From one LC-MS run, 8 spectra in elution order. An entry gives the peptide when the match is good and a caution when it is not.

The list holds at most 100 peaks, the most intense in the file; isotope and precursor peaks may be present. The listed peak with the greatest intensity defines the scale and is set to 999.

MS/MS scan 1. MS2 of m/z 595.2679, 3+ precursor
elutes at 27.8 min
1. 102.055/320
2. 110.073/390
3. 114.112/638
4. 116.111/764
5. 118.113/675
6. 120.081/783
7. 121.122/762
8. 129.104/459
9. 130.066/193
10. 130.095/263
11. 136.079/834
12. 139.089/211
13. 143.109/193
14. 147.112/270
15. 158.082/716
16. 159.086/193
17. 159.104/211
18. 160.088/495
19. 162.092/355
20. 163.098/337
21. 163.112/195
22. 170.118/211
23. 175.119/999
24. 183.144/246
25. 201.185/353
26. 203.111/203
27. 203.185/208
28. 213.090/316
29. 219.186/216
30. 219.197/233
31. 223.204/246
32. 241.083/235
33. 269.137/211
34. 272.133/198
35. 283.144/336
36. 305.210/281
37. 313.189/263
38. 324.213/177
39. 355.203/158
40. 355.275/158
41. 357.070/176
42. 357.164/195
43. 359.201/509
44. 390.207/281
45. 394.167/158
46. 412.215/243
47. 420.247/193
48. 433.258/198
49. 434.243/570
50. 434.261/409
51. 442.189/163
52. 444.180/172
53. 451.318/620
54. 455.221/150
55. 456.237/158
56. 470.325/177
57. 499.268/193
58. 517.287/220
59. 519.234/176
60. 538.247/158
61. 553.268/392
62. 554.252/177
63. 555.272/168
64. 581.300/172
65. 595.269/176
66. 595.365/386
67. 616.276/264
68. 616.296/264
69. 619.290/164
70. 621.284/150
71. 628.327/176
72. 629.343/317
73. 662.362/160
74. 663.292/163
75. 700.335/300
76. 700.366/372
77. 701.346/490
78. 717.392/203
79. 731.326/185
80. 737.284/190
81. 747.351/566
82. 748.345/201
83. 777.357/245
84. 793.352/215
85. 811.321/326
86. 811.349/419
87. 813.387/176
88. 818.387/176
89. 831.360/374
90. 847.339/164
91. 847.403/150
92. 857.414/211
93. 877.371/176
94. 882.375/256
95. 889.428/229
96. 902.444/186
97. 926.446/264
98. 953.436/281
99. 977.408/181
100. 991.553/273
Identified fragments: nothing assigned
First choice: unassigned

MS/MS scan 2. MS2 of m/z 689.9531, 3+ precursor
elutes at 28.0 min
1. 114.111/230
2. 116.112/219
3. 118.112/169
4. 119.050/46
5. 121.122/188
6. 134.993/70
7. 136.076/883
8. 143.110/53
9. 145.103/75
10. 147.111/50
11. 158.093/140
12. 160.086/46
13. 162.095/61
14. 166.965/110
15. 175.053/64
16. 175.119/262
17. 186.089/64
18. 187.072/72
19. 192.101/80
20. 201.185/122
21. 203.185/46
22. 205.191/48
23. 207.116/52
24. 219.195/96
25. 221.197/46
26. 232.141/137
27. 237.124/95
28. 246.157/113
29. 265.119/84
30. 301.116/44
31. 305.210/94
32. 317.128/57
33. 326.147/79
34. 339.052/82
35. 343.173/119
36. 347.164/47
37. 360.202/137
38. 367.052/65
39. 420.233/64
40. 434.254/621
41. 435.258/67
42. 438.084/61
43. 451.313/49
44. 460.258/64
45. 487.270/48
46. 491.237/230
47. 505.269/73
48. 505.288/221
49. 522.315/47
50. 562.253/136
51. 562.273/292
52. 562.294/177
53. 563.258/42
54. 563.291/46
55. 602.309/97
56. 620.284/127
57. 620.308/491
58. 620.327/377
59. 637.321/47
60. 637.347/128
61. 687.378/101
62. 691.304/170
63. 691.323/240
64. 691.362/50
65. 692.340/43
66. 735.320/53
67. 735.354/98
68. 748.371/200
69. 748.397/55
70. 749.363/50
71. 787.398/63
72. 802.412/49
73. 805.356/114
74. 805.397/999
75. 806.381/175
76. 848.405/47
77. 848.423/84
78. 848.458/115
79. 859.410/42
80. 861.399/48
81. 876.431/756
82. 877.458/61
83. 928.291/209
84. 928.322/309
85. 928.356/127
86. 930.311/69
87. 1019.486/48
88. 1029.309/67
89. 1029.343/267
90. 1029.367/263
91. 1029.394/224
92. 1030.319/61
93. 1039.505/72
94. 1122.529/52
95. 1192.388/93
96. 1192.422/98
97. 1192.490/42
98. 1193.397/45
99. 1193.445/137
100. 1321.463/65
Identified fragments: nothing assigned
First choice: no confident match

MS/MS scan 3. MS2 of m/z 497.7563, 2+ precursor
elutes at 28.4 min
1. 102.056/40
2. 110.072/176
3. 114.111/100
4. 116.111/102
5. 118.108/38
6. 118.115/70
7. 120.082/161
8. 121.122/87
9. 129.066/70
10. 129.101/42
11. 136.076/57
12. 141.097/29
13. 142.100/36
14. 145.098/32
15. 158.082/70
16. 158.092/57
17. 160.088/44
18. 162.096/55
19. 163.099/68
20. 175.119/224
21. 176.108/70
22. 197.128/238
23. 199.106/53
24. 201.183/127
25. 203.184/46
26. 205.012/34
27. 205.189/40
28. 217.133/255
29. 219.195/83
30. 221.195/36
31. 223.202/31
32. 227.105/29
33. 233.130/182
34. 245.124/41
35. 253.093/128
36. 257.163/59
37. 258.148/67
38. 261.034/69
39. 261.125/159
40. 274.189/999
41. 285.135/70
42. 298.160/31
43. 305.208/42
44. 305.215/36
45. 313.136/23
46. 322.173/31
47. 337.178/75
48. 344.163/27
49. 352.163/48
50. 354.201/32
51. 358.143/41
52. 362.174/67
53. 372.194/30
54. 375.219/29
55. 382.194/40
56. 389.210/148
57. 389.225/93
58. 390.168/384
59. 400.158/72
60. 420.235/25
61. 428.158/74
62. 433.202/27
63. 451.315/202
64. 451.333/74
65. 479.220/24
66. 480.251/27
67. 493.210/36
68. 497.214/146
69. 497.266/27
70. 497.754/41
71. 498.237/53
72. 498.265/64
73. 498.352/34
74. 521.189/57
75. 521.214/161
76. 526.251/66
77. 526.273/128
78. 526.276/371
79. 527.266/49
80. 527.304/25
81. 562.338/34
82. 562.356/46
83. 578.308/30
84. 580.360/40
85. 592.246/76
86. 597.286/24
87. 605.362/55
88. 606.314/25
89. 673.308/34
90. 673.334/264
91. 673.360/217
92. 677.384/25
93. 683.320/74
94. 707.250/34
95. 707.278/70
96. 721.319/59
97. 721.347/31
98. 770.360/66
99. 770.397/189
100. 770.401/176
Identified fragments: nothing assigned
First choice: no reliable match

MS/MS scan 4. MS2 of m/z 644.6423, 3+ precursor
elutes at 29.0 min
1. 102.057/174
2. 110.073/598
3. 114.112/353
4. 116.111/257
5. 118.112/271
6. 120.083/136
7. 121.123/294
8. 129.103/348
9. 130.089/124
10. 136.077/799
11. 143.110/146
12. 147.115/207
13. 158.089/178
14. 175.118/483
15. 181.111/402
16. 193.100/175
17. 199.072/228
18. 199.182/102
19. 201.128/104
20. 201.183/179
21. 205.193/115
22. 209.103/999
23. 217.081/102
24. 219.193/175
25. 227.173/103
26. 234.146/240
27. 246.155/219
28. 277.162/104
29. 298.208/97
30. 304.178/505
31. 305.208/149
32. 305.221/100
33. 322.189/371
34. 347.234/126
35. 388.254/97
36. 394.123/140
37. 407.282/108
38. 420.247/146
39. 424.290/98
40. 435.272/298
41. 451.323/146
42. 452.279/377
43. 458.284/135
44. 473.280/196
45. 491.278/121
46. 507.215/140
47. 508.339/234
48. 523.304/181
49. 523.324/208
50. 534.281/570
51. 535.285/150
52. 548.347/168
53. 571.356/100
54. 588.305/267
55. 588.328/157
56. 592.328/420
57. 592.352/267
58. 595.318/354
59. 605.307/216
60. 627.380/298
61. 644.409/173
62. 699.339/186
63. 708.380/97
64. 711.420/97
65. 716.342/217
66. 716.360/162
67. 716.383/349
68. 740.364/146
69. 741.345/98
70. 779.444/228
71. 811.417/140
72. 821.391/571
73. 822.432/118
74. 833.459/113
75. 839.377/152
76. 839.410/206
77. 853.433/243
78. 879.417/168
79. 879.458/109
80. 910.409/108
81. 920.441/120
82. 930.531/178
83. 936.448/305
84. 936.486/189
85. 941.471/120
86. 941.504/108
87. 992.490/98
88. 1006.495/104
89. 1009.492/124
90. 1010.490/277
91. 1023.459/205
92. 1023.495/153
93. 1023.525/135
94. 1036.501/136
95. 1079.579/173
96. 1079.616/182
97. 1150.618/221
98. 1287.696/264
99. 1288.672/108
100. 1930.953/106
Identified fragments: nothing assigned
First choice: none found

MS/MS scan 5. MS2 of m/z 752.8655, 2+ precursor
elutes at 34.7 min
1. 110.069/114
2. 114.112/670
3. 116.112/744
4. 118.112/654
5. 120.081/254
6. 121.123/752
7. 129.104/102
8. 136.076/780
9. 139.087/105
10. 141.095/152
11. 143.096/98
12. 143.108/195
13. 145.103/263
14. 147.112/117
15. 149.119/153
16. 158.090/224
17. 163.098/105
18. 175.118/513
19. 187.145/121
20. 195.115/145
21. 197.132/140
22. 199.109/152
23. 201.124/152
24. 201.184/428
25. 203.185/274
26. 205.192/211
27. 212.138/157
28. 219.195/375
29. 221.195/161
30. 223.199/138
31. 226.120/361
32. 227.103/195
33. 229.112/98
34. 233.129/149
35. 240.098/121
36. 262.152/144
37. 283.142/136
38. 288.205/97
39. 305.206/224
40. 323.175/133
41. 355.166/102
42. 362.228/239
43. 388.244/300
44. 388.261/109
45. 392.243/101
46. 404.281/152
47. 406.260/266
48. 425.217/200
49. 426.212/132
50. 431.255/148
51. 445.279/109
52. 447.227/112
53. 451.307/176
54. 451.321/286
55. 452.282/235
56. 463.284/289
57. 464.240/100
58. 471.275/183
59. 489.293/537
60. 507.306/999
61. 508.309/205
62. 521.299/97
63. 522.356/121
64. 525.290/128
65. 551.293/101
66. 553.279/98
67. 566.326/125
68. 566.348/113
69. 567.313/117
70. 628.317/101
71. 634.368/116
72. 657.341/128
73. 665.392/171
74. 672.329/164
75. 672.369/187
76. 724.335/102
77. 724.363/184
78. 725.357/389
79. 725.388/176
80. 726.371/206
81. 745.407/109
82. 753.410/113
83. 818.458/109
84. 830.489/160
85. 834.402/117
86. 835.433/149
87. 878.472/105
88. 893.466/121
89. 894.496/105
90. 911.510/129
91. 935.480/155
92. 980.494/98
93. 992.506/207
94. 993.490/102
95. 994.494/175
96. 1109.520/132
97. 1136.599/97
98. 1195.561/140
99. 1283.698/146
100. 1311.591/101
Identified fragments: nothing assigned
First choice: not identified

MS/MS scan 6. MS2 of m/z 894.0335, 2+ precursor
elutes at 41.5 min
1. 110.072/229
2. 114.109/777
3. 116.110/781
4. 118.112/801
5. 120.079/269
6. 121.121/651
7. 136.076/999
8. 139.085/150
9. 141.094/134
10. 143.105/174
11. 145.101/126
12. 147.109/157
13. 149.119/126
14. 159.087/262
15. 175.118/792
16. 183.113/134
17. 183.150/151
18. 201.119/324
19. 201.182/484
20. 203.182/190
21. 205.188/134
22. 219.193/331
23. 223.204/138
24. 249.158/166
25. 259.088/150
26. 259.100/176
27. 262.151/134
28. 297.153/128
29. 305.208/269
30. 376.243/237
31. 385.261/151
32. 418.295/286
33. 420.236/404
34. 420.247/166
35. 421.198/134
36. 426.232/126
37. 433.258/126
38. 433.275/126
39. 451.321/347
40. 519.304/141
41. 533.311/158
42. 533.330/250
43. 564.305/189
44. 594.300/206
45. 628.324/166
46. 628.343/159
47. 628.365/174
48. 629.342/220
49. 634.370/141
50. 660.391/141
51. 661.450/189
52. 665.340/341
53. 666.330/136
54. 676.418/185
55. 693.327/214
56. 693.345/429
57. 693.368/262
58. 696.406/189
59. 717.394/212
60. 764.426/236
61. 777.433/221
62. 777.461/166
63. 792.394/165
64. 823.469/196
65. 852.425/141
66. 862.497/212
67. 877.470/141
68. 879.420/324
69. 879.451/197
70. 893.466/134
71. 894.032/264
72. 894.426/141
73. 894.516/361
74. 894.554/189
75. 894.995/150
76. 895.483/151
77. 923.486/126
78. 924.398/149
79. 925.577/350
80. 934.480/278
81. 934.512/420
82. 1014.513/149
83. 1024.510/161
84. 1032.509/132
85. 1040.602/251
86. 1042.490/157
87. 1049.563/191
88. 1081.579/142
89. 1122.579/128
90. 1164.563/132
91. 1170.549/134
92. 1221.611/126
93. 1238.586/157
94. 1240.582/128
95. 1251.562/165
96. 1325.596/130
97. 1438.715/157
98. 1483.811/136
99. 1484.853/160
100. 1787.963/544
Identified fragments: nothing assigned
First choice: no reliable match

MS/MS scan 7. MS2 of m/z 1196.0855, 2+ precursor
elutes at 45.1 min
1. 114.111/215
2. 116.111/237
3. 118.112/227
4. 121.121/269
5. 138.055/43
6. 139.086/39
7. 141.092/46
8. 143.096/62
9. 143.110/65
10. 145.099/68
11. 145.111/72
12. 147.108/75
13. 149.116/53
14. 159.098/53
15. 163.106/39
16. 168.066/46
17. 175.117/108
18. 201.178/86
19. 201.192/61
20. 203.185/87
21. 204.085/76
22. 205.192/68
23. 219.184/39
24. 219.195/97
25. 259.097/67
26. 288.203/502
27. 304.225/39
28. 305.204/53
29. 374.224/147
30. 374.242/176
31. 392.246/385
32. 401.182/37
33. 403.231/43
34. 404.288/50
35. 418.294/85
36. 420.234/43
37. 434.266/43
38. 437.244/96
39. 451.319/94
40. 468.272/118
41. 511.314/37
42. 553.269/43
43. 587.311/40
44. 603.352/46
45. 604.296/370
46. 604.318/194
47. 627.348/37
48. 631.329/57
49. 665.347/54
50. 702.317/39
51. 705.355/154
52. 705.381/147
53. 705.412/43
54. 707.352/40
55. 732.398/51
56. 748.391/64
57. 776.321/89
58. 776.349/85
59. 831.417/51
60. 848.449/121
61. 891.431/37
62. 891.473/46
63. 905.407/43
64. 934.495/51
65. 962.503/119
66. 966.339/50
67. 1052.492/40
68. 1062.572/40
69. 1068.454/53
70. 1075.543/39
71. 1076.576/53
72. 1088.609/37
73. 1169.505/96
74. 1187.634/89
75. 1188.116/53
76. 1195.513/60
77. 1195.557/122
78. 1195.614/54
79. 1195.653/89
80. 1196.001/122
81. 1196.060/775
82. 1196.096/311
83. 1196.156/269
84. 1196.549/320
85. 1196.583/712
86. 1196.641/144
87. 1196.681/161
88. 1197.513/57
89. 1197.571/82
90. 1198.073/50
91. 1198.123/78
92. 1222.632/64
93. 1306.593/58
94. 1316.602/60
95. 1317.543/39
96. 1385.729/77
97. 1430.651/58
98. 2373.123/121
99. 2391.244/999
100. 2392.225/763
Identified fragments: nothing assigned
First choice: none found

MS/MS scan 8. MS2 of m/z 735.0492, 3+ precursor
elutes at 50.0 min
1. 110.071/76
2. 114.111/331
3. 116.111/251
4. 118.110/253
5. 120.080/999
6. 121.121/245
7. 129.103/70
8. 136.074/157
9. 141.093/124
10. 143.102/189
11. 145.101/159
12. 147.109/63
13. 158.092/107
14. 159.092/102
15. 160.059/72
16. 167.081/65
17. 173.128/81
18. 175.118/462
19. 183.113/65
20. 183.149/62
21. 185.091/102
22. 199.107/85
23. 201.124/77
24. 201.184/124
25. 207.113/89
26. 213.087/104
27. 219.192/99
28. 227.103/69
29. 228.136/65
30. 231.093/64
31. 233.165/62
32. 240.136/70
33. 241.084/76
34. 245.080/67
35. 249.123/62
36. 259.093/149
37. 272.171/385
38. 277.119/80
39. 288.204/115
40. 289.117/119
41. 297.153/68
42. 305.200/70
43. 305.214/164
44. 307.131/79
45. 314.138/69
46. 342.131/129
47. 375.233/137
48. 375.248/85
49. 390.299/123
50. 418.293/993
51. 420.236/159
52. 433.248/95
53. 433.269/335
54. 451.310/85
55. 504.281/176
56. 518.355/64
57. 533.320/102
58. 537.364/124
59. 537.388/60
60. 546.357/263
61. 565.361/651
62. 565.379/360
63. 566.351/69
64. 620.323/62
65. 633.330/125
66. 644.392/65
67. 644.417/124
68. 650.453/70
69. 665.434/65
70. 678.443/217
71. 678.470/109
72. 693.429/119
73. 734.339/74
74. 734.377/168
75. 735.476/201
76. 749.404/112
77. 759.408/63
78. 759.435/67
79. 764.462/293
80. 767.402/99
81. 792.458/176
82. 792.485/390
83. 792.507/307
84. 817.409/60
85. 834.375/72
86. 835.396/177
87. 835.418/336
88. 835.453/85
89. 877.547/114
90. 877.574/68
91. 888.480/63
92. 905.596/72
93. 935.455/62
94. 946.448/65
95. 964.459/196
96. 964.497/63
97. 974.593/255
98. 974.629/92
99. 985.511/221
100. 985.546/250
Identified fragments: nothing assigned
First choice: not identified

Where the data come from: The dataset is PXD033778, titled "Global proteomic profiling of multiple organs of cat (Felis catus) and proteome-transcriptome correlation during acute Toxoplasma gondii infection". Source species: Felis catus. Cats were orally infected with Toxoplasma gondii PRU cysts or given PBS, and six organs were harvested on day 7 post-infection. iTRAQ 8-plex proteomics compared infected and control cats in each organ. Sample conditions: time: 7 days post-infection. The proteins had been digested by trypsin. What were the spectra measured on? TripleTOF 5600.